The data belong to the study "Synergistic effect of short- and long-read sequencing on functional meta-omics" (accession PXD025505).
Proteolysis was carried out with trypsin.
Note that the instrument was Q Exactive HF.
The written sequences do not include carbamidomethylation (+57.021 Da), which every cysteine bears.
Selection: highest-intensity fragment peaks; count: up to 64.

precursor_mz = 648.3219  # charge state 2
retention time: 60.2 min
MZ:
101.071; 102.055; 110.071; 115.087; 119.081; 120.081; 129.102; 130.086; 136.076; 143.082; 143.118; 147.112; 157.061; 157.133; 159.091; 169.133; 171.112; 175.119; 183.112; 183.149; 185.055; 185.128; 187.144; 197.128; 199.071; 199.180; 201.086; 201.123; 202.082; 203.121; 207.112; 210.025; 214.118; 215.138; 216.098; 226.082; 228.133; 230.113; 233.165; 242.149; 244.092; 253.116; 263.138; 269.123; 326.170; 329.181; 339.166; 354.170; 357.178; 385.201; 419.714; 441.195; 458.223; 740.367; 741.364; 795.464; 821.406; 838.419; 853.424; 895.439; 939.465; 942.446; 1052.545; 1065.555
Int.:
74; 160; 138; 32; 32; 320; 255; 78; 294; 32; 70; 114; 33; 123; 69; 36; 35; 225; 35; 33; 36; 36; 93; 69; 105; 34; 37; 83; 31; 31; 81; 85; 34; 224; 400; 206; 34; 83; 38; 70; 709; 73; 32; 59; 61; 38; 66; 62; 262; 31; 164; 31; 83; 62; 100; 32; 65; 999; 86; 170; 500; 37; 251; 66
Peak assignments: 102.06 [Imm-E]; 120.08 [Imm-F]; 175.12 [y(1)+]; 187.14 [internal IT-CO]; 197.13 [internal IT-H2O]; 215.14 [internal IT]; 216.10 [a(2)+]; 226.08 [b(2)-H2O+]; 244.09 [b(2)+]; 269.12 [internal PGN]; 329.18 [a(3)+]; 339.17 [b(3)-H2O+]; 357.18 [b(3)+]; 419.71 [y(7)++]; 441.20 [b(4)-NH3+]; 458.22 [b(4)+]; 741.36 [y(6)+]; 838.42 [y(7)+]; 939.47 [y(8)+]; 1052.55 [y(9)+]
Sequence: NEITPGNFTFR (confidence 99%)
Monoisotopic mass: 1294.6306 Da
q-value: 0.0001
Precursor neutral mass: 1294.629 Da